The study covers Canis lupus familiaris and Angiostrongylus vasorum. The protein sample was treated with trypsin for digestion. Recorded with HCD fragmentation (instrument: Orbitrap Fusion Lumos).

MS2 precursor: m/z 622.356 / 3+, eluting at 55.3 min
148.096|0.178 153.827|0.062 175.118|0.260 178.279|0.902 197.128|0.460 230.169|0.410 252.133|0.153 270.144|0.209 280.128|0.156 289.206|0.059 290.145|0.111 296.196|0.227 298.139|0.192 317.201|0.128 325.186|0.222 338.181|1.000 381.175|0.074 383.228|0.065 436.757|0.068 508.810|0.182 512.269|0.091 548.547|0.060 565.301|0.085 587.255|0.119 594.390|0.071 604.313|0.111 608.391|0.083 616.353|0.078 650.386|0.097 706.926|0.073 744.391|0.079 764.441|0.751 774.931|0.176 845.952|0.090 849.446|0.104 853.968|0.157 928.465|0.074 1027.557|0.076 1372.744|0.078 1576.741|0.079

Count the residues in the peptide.
A total of 13 residues.

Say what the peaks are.
175.118 (y1); 338.181 (y2); 849.446 (y7); 774.931 (y12^2); 317.201 (b1); 508.810 (b6^2); 650.386 (b9^2); 706.926 (b10^2); 764.441 (b11^2); 289.206 (a1); 616.353 (parent-18^3); 512.269 (int(PVSID)); 230.169 (cleaved tag)

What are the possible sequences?
* [+229.1629]-SPASSK[+229.1629]PVSIDYR (near certain)

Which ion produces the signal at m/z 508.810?
The peak at m/z 508.810 is the ion b6^2, which here means the first 6 residues (SPASSK), charge 2+.

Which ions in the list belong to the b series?
b1, b6, b9, b10 and b11.

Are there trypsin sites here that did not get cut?
None present.

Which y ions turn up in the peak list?
y1, y2, y7 and y12.